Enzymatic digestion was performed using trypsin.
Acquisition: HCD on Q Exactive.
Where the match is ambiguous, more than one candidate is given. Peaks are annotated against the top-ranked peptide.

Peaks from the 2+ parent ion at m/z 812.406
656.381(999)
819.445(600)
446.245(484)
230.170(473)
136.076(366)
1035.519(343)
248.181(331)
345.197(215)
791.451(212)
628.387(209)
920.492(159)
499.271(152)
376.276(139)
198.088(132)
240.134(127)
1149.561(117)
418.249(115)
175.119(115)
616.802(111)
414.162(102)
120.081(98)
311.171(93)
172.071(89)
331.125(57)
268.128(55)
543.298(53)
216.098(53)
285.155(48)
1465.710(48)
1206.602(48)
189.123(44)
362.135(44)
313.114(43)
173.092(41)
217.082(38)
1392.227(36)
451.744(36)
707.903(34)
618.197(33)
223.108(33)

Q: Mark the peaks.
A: 189.123 [y2 +GI], 345.197 [b1 +(+229.16)-D], 446.245 [b2 +T], 543.298 [b3 +P], 656.381 [b4 +L], 819.445 [b5 +Y], 920.492 [b6 +T], 1035.519 [b7 +D], 1149.561 [b8 +N], 285.155 [y3-H2O], 418.249 [a2], 628.387 [a4], 791.451 [a5], 172.071 [internal NG], 173.092 [internal TA], 198.088 [internal NT-H2O], 216.098 [internal NT], 217.082 [internal TD], 313.114 [internal TDN-H2O], 331.125 [internal TDN], 136.076 [Y immonium], 230.170 [tag ion]

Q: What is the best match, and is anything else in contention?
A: (+229.16)-DTPLYTDNTANGI - firm

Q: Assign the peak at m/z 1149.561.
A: m/z 1149.561: b8, the first 8 residues (DTPLYTDN), charge 1+.

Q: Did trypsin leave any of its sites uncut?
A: Missed sites: 0.

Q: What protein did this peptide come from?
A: Pre-mRNA-processing-splicing factor 8 (PRPF8, Q6P2Q9), residues 390 to 402.

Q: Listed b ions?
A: b1, b2, b3, b4, b5, b6, b7 and b8.